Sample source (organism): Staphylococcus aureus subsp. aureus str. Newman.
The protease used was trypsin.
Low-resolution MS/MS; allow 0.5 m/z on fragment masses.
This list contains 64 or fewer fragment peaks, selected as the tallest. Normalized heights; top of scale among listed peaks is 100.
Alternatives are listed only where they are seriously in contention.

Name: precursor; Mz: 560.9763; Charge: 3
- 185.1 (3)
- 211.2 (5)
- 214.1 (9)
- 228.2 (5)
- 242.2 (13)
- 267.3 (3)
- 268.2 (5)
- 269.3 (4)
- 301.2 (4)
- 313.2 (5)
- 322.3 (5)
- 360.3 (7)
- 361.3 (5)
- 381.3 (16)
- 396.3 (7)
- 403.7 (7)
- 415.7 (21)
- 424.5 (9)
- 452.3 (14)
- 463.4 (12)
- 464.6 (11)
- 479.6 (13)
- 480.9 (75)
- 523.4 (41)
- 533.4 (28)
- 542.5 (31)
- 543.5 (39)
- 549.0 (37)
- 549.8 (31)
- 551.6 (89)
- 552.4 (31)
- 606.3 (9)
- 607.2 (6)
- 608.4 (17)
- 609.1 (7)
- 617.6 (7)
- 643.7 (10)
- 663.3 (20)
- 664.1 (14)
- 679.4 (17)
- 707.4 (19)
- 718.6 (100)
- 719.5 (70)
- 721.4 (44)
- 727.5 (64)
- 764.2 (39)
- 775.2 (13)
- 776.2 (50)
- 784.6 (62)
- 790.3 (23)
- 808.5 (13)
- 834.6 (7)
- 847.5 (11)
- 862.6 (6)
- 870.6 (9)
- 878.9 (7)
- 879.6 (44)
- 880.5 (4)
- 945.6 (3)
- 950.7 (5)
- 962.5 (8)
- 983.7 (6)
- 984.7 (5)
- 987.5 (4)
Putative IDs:
1) LNQNK[Label:13C(6)15N(2)]DIQWHQIK[Label:13C(6)15N(2)] | 99%
Mods: a heavy SILAC label on K5 and a heavy SILAC label on K13
Elemental formula: C62[13C]12H117N19[15N]4O21
Monoisotopic mass: 1679.9078 Da
Precursor error: -0.5 ppm
Share of listed intensity explained: 38%
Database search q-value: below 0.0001
Species: Staphylococcus aureus
Measured neutral mass: 1679.907 Da
Marked peaks:
211.2  b2-17
228.2  b2
267.3  y4^2+
268.2  y2
360.3  y5^2+
396.3  y3
424.5  y6^2+
452.3  b4-18
480.9  y7^2+
523.4  y12^3+
533.4  y4
606.3  b5 or y9^2+
643.7  b10^2+
663.3  y10^2+
707.4  b11^2+
721.4  b6
727.5  y11^2+
764.2  b12^2+
784.6  y12^2+
834.6  b7
847.5  y6
962.5  b8